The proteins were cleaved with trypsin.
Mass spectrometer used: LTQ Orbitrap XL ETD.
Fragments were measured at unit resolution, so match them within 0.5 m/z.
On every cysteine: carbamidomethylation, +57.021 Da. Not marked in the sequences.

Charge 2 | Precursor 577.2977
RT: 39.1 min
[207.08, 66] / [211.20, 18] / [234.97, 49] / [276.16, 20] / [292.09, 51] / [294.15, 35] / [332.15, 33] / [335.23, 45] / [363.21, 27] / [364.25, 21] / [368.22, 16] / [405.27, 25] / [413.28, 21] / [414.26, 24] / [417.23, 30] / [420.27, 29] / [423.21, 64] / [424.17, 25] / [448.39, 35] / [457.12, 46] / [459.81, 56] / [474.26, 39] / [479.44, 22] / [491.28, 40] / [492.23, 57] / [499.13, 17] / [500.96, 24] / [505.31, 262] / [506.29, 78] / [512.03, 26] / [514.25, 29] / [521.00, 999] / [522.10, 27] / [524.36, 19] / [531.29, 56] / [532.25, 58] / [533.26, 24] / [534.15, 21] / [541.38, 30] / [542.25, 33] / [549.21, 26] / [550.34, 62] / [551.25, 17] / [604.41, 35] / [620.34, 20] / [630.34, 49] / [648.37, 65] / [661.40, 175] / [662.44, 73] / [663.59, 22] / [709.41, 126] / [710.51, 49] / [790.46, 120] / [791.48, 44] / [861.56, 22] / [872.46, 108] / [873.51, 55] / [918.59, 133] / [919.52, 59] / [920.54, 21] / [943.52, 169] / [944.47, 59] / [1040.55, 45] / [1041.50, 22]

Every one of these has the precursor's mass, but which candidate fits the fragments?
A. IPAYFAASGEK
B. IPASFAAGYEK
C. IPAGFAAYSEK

Result: A, IPAYFAASGEK. Ion types: b and y; matched: 10 for A, 6 for B and 8 for C.

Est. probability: 98%
Annotated peaks: [(211.20, "b2"), (276.16, "y2"), (417.23, "a4"), (420.27, "y4"), (474.26, "y5-NH3"), (491.28, "y5"), (521.00, "y10(2+)"), (709.41, "y7"), (710.51, "y7 iso1"), (872.46, "y8"), (873.51, "y8 iso1"), (943.52, "y9"), (944.47, "y9 iso1"), (1040.55, "y10"), (1041.50, "y10 iso1")]